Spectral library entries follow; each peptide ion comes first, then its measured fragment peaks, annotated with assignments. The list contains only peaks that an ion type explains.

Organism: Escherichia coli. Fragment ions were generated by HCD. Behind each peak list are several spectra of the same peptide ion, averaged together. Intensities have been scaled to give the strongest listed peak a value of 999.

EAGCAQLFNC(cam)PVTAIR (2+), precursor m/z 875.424
120.081	999	F immonium
158.092	146	y1-NH3+
175.119	515	y1+
183.076	168	b2-H2O+
201.087	122	b2+
230.113	146	a3+
280.165	130	PVT-H2O internal
298.176	248	PVT internal
656.408	118	y6+
816.443	113	y7+
930.482	176	y8+
1077.552	206	y9+
1078.569	107	y9+ iso1
1190.643	178	y10+
1318.692	137	y11+
Confidence in the match: 0.99